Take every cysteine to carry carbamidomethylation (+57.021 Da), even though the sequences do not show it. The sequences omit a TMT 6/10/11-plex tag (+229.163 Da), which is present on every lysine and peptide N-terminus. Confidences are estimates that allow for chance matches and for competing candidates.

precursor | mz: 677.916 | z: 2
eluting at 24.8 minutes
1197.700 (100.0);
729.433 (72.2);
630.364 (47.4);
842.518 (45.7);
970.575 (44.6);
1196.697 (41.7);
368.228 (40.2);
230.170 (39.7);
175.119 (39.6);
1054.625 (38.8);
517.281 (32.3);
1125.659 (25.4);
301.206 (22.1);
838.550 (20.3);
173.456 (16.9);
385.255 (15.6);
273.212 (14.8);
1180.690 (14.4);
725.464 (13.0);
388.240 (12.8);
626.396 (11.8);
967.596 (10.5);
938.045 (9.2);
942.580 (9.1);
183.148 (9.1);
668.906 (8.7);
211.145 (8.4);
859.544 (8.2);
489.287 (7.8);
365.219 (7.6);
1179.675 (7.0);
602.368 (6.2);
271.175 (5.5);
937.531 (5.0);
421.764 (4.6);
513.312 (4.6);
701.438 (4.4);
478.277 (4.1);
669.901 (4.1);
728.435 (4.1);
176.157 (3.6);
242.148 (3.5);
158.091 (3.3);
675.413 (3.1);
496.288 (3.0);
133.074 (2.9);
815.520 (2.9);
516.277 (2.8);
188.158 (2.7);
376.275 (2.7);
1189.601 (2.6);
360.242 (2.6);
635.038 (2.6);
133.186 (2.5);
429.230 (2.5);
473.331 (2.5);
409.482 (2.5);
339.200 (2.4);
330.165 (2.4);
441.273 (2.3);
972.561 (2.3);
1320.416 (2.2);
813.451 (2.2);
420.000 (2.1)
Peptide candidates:
1) ASEIVLQPIR, probability 50%
2) ASEIVIQPIR, probability 50%
Observed mass: 1353.817 Da
Annotated peaks for the first candidate: y(1) 175.119, y(3) 385.255, y(4) 513.312, y(5) 626.396, y(6) 725.464, y(7) 838.550, y(8) 967.596, y(9) 1054.625, b(1) 301.206, b(2) 388.240, b(3) 517.281, b(4) 630.364, b(5) 729.433, b(6) 842.518, b(7) 970.575, y(1)-NH3 158.091, y(2)-NH3 271.175, y(3)-NH3 368.228, y(4)-NH3 496.288, a(1) 273.212, a(2) 360.242, a(3) 489.287, a(4) 602.368, a(5) 701.438, a(7) 942.580, precursor-H2O^2+ 668.906, int. PI-CO 183.148, int. PI 211.145, int. LQ 242.148, int. SEI 330.165, int. LQP 339.200, int. SEIV 429.230, intact tag 230.170

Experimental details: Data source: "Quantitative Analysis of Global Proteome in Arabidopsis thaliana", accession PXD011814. Source organism: Arabidopsis thaliana. Experimental condition: material: seedling. Proteolysis: trypsin. The instrument was Q Exactive, and the fragmentation method was HCD.